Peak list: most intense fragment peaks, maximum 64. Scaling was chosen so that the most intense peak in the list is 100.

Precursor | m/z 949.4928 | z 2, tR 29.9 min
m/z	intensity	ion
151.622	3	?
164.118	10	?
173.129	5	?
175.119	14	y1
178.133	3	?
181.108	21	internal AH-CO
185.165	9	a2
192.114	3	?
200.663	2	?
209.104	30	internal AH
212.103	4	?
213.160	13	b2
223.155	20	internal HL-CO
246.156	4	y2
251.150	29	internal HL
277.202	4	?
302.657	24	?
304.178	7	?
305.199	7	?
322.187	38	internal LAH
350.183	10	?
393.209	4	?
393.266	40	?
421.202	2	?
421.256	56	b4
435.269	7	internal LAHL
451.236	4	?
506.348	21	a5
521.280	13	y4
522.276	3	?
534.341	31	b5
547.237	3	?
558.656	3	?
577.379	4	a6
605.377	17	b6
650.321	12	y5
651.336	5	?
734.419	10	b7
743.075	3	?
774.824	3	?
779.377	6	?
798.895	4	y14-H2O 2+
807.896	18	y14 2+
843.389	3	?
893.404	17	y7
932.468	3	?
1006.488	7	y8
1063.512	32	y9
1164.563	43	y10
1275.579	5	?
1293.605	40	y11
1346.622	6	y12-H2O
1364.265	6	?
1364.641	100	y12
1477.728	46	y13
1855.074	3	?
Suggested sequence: VLAHLAETGINEEQFAR
ID confidence: 0.99
Elemental formula: C83H132N24O27
Species: Echinococcus multilocularis
Precursor neutral mass: 1896.971 Da
Residues whose order the peaks leave open: V1-L2, N11-E12, Q14-F15

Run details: Sample origin: Echinococcus multilocularis. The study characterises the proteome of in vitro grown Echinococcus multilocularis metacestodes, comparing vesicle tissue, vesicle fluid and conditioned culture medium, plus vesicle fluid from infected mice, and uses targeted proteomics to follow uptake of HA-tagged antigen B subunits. Sample conditions: material: metacestode vesicle tissue; method: nanoLC C18, Q Exactive, data-dependent label-free. Proteins were subjected to digestion with trypsin. The spectra were recorded with HCD fragmentation.